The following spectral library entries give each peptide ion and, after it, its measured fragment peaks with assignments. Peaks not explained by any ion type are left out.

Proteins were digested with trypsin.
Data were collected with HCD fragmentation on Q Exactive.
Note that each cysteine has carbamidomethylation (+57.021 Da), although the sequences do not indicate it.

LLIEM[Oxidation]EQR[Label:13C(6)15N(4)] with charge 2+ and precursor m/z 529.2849
101.071	7	Q immonium
102.056	8	E immonium
185.129	31	y_1
199.181	100	a_2
227.175	45	b_2
313.187	20	y_2
525.265	8	y_4-CH4SO
589.267	9	y_4
654.311	30	y_5-CH4SO
718.304	20	y_5
767.395	44	y_6-CH4SO
831.394	45	y_6
880.476	9	y_7-CH4SO
944.468	9	y_7
Posterior probability: 99%

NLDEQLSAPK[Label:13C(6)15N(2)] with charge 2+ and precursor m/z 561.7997
101.072	25	Q immonium
102.056	25	E immonium
137.117	100	y_1-H2O
155.129	26	y_1
200.140	77	a_2
228.135	19	b_2
234.170	7	y_2-H2O
252.181	32	y_2
323.216	7	y_3
780.433	7	y_7
895.466	35	y_8
Posterior probability: 99%

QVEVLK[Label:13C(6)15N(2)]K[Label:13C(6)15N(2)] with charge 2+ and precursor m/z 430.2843
101.072	18	a_1
102.056	28	E immonium
137.117	100	y_1-H2O
155.128	35	y_1
200.140	18	a_2
211.108	10	b_2-NH3
291.237	21	y_2
307.715	10	y_5-H2O++
339.166	14	b_3-H2O
340.152	10	b_3-NH3
404.321	12	y_3
421.277	28	precursor-H2O++
438.237	22	b_4-H2O
503.388	12	y_4
632.436	14	y_5
Posterior probability: 99%

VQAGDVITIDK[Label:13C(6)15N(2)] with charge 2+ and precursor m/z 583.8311
101.072	37	Q immonium
137.117	78	y_1-H2O
155.128	40	y_1
200.140	53	a_2
211.108	48	b_2-NH3
228.135	100	b_2
270.154	37	y_2
484.288	63	y_4
525.288	27	y_10-H2O++
597.369	28	y_5
868.480	25	y_8
939.528	77	y_9
1050.557	20	y_10-NH3
Posterior probability: 99%

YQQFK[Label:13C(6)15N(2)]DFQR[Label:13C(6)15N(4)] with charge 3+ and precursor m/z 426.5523
101.072	10	Q immonium
120.081	50	F immonium
136.076	100	Y immonium
185.128	21	y_1
460.253	11	y_3
484.755	8	y_7-H2O++
549.282	13	y_8-NH3++
575.283	13	y_4
711.396	7	y_5
858.452	5	y_6
Posterior probability: 99%